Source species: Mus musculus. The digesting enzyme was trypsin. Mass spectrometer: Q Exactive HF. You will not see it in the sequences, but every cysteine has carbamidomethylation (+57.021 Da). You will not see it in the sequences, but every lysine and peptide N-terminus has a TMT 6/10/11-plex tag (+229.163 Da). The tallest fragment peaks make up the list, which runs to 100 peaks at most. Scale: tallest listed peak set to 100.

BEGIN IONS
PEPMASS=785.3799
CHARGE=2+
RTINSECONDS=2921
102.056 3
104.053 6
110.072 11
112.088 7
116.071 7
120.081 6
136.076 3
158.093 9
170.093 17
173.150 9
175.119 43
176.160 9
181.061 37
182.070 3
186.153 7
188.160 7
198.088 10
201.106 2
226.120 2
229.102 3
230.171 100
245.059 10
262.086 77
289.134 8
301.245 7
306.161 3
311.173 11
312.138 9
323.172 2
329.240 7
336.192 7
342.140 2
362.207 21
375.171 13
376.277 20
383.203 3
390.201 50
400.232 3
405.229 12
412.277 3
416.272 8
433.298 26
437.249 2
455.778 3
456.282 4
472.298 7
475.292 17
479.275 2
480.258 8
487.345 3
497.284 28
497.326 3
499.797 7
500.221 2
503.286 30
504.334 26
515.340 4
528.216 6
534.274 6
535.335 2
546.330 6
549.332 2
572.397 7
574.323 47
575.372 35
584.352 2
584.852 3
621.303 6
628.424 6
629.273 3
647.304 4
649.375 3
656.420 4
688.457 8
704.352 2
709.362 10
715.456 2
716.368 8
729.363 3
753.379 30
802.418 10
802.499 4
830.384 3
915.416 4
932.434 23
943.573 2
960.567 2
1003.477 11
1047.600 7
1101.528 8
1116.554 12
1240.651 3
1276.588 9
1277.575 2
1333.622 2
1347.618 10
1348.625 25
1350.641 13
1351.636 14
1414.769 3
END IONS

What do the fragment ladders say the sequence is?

From precursor m/z 785.3799 and charge 2+, the neutral mass comes to 1568.745 Da.

For the y series, read from the C-terminus and start from water plus a proton (19.018):
y1 175.119: +156.101 = R
y2 306.161: +131.042 = M
y3 405.229: +99.068 = V
y4 534.274: +129.045 = E
y5 621.303: +87.029 = S
Last y ion to MH+: 948.45 = an unassigned stretch

b ladder, read from the N-terminal end, beginning with a proton (1.007):
b1 390.201: +389.194 = C(+57.02) with the terminal +229.16
b2 503.286: +113.085 = L/I
b3 574.323: +71.037 = A
b5 802.418: +228.095 = a gap (could be D + L/I, or E + V, or M + P, or N + N, in either order)

From b 802.418, y 621.303 and the neutral mass: 147.04 = M(+15.99)

These steps get as far as CLA<gap 228.095>M(ox)SEVMR, leaving the gaps open. Any L could be I.

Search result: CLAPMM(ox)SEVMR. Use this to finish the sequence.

Gap 228.095 -> PM (228.093)
Calculated mass 1568.739 Da; observed 1568.745 Da.

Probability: 90%
Could also be: CLAPM(ox)MSEVMR [5%]
What each peak is (first sequence):
- y1, 175.119
- y2, 306.161
- y3, 405.229
- y4, 534.274
- y5, 621.303
- b1, 390.201
- b2, 503.286
- b3, 574.323
- b5, 802.418
- y1-NH3, 158.093
- y2-NH3, 289.134
- y8-CH4SO, 932.434
- y9-CH4SO, 1003.477
- y10-CH4SO, 1116.554
- b8-CH4SO, 1101.528
- a1, 362.207
- a2, 475.292
- a3, 546.330
- p-CH4SO++, 753.379
- imm. E, 102.056
- imm. M, 104.053
- imm. R-NH3, 112.088
- whole tag, 230.171